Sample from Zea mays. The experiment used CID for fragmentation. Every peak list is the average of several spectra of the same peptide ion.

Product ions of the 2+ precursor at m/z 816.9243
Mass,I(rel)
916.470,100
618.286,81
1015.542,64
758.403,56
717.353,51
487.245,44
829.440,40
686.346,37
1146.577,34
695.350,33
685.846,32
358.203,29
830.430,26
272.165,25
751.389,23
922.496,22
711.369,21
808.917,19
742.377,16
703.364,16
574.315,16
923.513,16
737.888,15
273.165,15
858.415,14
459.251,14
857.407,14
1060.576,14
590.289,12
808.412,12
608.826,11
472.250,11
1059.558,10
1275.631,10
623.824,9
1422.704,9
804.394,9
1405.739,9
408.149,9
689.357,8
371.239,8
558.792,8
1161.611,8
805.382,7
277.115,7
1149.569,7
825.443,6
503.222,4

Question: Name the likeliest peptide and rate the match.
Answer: PIFEMVSASQATVPR [99%]

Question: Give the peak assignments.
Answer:
y2: 272.165
int(FE): 277.115
b3: 358.203
y3: 371.239
int(FEM): 408.149
a4: 459.251
b4: 487.245
a5: 590.289
b5: 618.286
a6: 689.357
b6: 717.353
y7: 758.403
b7: 804.394
precursor-NH3²⁺: 808.412
precursor-NH3²⁺ M+1: 808.917
y8: 829.440
y8 M+1: 830.430
b8-H2O: 857.407
b8-H2O M+1: 858.415
y9: 916.470
y10: 1015.542
y11: 1146.577
y12: 1275.631
y13: 1422.704